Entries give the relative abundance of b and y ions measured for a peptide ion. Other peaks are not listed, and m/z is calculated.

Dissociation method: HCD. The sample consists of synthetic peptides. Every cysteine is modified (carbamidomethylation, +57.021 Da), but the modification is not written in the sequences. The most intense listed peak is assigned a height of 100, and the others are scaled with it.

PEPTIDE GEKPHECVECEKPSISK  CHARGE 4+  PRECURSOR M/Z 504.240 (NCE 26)
147.113	27	y1
187.071	27	b2
234.145	18	y2
266.160	19	y5^2
275.143	19	b5^2
330.208	6	y6^2
339.664	21	b6^2
419.679	13	b7^2
469.213	15	b8^2
474.745	21	y8^2
489.227	30	y12^3
531.314	100	y5
533.735	27	b9^2
534.913	7	y13^3
539.266	21	y9^2
549.278	27	b5
567.264	90	y14^3
588.800	20	y10^2
594.271	24	b15^3
609.962	93	y15^3
613.750	23	b10^2
623.282	26	b16^3
668.815	33	y11^2
678.271	52	b11^2
733.337	31	y12^2
742.319	11	b12^2

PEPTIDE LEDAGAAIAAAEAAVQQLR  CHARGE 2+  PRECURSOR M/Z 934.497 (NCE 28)
175.119	8	y1
243.134	4	b2
288.203	5	y2
358.161	8	b3
416.262	8	y3
429.198	6	b4
486.219	3	b5
544.320	19	y4
557.257	14	b6
628.294	38	b7
643.389	14	y5
714.426	17	y6
741.378	24	b8
785.463	22	y7
812.415	15	b9
883.452	9	b10
914.505	27	y8
954.489	5	b11
985.543	43	y9
1056.580	51	y10
1083.532	3	b12
1127.617	100	y11
1154.569	3	b13
1225.606	3	b14
1240.701	38	y12
1311.738	29	y13
1324.674	3	b15
1382.775	6	y14
1439.797	10	y15
1510.834	1	y16
1580.792	1	b17
1625.861	2	y17

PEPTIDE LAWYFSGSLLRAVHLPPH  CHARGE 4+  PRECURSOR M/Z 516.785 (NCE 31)
156.077	28	y1
185.128	20	b2
253.130	13	y2
300.666	3	y5^2
350.182	100	y3
371.208	5	b3
413.916	1	y11^3
432.923	3	y12^3
461.933	7	y13^3
463.266	9	y4
463.770	1	y8^2
510.956	13	y14^3
520.312	3	y9^2
565.311	7	y15^3
576.854	1	y10^2
600.325	4	y5
620.370	2	y11^2
627.337	1	y16^3
648.880	19	y12^2
692.396	50	y13^2
765.931	38	y14^2
770.431	1	y7
847.462	22	y15^2

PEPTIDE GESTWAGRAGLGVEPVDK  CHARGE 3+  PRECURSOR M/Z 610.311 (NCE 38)
147.113	39	y1
187.071	56	b2
262.140	100	y2
274.103	9	b3
361.208	10	y3
458.261	96	y4
570.822	2	y11^2
587.304	11	y5
599.333	22	y12^2
634.852	51	y13^2
727.891	28	y14^2
743.393	18	y7
778.415	6	y15^2
821.931	10	y16^2
913.499	3	y9
973.449	2	b10
984.536	3	y10
1268.696	3	y13

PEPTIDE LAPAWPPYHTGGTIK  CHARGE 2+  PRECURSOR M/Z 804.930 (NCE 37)
147.113	9	y1
185.128	4	b2
260.197	3	y2
282.181	13	b3
353.218	9	b4
475.287	7	y5
487.259	8	y9^2
535.785	25	y10^2
539.298	4	b5
576.335	19	y6
713.394	16	y7
876.457	7	y8
896.466	6	b8
973.510	37	y9
1070.563	100	y10
1256.642	5	y11
1424.732	2	y13

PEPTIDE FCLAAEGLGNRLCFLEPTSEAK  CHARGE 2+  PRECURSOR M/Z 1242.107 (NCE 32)
147.113	9	y1
218.150	22	y2
308.106	35	b2
347.193	9	y3
421.190	25	b3
434.225	22	y4
492.228	8	b4
535.272	8	y5
632.325	100	y6
761.368	15	y7
874.452	8	y8
896.457	6	y16^2
1088.557	6	y20^2
1168.572	5	y21^2
1169.054	5	b21^2
1181.551	6	y10
1189.578	8	b11
1302.662	8	b12
1462.693	5	b13
1609.761	9	b14
1621.800	10	y14
1722.845	14	b15
1791.906	13	y16
1851.888	59	b16
1920.948	5	y17

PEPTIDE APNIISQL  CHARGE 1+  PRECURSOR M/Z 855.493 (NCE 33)
169.097	9	b2
260.160	3	y2
283.140	68	b3
347.193	4	y3
396.224	100	b4
509.308	20	b5
596.340	6	b6
724.399	3	b7
784.456	2	y7